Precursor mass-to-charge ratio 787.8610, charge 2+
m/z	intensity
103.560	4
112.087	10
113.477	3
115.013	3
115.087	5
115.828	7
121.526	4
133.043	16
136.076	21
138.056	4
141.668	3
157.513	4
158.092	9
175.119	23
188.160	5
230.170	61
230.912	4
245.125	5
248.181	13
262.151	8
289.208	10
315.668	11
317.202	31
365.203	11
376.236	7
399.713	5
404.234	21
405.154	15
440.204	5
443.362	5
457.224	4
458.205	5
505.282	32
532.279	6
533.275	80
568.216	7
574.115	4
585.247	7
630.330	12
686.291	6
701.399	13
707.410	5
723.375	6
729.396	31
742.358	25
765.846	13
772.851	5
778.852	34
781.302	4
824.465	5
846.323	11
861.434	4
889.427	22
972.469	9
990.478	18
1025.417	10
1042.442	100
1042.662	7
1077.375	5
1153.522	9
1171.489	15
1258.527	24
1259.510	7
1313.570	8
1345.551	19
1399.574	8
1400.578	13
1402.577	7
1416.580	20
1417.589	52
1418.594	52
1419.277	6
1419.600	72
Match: [TMT6plex]-SSEPVC[Carbamidomethyl]TYC[Carbamidomethyl]SR
Probability correct: 0.99
Other candidates: nothing close
Modifications: a TMT 6/10/11-plex tag on the N-terminus, carbamidomethylation on C6 and carbamidomethylation on C9; Mass error: +0.4 ppm; Protein: Zinc finger protein 185 with LIM domain (ZNF185, A0A8V0YIF5); Residues: 815-825
Assigned peaks: y1 175.119, y2 262.151, y4 585.247, y5 686.291, y6 846.323, y8 1042.442, y9 1171.489, y10 1258.527, b1 317.202, b2 404.234, b3 533.275, b4 630.330, b5 729.396, b6 889.427, b7 990.478, b9 1313.570, y1-NH3 158.092, y2-NH3 245.125, y3-NH3 405.154, y4-NH3 568.216, y8-NH3 1025.417, b7-H2O 972.469, a1 289.208, a2 376.236, a3 505.282, a5 701.399, a6 861.434, precursor-H2O++ 778.852, PVC[Carbamidomethyl]T internal 458.205, PVC[Carbamidomethyl]TYC[Carbamidomethyl] internal 781.302, imm R-NH3 112.087, imm C(cam) 133.043, imm Y 136.076, whole tag 230.170

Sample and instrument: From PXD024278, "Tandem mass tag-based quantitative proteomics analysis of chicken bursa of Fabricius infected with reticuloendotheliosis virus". Biological source: Gallus gallus. Conditions of this sample: strain: specific-pathogen-free chicken; material: bursa of Fabricius; fraction: 8. Proteins were subjected to digestion with trypsin. Fragmentation: HCD; instrument: Q Exactive Plus.